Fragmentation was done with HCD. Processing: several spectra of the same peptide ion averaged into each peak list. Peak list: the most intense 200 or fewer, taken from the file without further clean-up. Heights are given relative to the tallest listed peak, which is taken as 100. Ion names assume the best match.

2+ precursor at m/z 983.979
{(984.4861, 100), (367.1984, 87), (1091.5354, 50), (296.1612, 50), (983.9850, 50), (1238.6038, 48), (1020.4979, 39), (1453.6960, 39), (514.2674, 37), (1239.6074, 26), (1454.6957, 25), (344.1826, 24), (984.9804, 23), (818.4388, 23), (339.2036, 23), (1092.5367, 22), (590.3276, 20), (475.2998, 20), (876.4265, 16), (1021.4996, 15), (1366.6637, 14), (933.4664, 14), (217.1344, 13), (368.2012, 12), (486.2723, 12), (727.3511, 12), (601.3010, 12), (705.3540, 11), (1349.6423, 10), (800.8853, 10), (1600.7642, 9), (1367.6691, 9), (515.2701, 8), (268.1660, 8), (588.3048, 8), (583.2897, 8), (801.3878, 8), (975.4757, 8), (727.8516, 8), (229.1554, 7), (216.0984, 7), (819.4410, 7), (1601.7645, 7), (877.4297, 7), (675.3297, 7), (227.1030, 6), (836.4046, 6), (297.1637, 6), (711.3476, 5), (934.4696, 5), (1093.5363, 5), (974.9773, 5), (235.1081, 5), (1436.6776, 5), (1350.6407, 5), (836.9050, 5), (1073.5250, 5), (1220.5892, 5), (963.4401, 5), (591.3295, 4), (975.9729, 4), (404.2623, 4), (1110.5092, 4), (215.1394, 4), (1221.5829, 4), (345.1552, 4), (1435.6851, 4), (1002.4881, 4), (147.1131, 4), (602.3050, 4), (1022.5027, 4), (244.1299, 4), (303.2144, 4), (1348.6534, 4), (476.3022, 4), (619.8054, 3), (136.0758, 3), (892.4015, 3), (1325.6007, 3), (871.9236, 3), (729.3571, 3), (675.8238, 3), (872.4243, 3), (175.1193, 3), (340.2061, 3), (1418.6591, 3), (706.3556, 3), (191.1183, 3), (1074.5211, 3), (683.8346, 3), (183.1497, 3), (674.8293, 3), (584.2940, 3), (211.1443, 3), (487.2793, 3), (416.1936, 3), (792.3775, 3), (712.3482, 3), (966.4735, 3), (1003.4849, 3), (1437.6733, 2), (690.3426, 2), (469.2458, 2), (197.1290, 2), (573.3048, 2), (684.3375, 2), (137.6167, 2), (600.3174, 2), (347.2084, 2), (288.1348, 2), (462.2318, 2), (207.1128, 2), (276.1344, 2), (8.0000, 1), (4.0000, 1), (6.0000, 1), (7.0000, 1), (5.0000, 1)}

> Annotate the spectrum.
147.1131 is y1, 197.1290 is a2, 207.1128 is b2-H2O, 216.0984 is int(SQ), 235.1081 is int(FS), 268.1660 is a3, 276.1344 is int(QF), 296.1612 is b3, 297.1637 is b3 isotope, 303.2144 is y2, 339.2036 is a4, 340.2061 is a4 isotope, 367.1984 is b4, 368.2012 is b4 isotope, 404.2623 is y3, 475.2998 is y4, 476.3022 is y4 isotope, 486.2723 is a5, 487.2793 is a5 isotope, 514.2674 is b5, 515.2701 is b5 isotope, 573.3048 is y5-NH3, 583.2897 is b6-H2O, 584.2940 is b6-H2O isotope, 590.3276 is y5, 591.3295 is y5 isotope, 601.3010 is b6, 602.3050 is b6 isotope, 619.8054 is y11^2, 674.8293 is y12-H2O^2, 683.8346 is y12^2, 684.3375 is y12^2 isotope, 705.3540 is y6, 706.3556 is y6 isotope, 711.3476 is b7-H2O, 712.3482 is b7-H2O isotope, 727.3511 is y13^2, 727.8516 is y13^2 isotope, 729.3571 is b7, 792.3775 is y14-NH3^2, 800.8853 is y14^2, 801.3878 is y14^2 isotope, 818.4388 is y7, 819.4410 is y7 isotope, 836.4046 is y15^2, 836.9050 is y15^2 isotope, 871.9236 is y16^2, 872.4243 is y16^2 isotope, 876.4265 is b8, 877.4297 is b8 isotope, 933.4664 is y8, 934.4696 is y8 isotope, 974.9773 is precursor-H2O^2, 975.4757 is precursor-NH3^2, 975.9729 is precursor-NH3^2 isotope, 983.9850 is precursor^2, 984.4861 is precursor^2 isotope, 984.9804 is precursor^2 2nd isotope, 1002.4881 is y9-H2O, 1003.4849 is y9-H2O isotope, 1020.4979 is y9, 1021.4996 is y9 isotope, 1022.5027 is y9 2nd isotope, 1073.5250 is y10-H2O, 1074.5211 is y10-H2O isotope, 1091.5354 is y10, 1092.5367 is y10 isotope, 1093.5363 is y10 2nd isotope, 1220.5892 is y11-H2O, 1221.5829 is y11-H2O isotope, 1238.6038 is y11, 1239.6074 is y11 isotope, 1348.6534 is y12-H2O, 1349.6423 is y12-NH3, 1350.6407 is y12-NH3 isotope, 1366.6637 is y12, 1367.6691 is y12 isotope, 1435.6851 is y13-H2O, 1436.6776 is y13-NH3, 1437.6733 is y13-NH3 isotope, 1453.6960 is y13, 1454.6957 is y13 isotope, 1600.7642 is y14, 1601.7645 is y14 isotope

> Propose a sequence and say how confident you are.
E[-18.0106]LAAFSQFASDLDDATRK
ID confidence: confident